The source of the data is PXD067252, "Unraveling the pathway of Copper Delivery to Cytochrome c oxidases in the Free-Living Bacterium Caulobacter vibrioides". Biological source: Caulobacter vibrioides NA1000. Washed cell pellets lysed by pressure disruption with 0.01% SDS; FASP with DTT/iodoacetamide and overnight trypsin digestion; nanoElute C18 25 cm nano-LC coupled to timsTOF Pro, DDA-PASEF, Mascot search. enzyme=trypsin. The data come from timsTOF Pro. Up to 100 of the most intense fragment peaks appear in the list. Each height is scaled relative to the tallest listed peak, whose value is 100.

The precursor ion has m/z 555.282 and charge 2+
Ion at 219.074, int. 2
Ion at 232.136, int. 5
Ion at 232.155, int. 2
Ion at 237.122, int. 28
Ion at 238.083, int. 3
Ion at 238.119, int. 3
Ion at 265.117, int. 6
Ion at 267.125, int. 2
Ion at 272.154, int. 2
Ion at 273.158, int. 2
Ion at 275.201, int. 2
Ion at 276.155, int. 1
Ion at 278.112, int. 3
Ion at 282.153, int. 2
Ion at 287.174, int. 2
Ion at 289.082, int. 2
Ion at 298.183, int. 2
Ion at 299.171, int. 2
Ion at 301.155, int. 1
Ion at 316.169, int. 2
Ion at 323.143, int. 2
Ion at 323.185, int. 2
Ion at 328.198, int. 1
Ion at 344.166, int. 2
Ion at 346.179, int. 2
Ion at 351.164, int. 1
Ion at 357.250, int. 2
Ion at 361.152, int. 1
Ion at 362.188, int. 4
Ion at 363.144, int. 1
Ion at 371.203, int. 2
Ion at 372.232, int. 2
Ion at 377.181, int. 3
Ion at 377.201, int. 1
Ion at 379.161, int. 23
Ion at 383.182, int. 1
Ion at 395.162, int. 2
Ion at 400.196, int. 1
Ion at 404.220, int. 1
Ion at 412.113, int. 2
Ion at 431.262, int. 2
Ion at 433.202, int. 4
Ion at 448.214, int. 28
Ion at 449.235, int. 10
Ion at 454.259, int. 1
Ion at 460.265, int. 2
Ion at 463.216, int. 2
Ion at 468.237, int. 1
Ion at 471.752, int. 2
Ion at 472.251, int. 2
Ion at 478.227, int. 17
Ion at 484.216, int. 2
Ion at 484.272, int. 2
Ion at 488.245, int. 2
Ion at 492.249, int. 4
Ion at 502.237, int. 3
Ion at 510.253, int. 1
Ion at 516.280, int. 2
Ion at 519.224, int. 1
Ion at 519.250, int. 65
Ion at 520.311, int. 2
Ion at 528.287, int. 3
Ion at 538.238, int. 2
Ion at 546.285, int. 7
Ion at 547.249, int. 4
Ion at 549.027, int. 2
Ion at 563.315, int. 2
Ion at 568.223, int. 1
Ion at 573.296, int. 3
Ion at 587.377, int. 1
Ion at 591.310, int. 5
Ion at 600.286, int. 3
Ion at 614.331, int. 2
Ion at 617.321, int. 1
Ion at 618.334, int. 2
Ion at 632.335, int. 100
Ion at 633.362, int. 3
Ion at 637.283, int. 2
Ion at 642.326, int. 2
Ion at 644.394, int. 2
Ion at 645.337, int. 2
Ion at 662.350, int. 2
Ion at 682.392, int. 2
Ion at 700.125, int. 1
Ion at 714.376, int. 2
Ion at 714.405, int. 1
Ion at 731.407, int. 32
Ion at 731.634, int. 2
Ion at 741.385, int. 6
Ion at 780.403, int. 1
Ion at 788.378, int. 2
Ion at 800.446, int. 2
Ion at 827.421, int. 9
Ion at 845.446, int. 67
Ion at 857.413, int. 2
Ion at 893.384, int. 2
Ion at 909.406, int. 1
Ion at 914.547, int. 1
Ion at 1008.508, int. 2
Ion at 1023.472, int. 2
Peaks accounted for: {"y6": 632.335, "y8": 845.446, "y5": 519.250, "y7": 731.407, "y4": 448.214, "a2": 237.122, "b3": 379.161, "b4": 478.227, "b2": 265.117, "y2": 232.136, "b5": 591.310, "int YN": 278.112, "b5-H2O": 573.296, "int YNV": 377.181, "y7-NH3": 714.376, "b6": 662.350, "y9": 1008.508, "a5": 563.315, "y6-H2O": 614.331, "a3": 351.164, "b3-H2O": 361.152}
First choice: TYNVLASEGR - 0.99
Molecular formula: C47H76N14O17
Monoisotopic mass: 1108.5513 Da
Cleavages seen: 7 of 9
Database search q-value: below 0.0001
Source protein: Mth938-like membrane protein (CCNA_02068, A0A0H3C8W3)
Precursor neutral mass: 1108.549 Da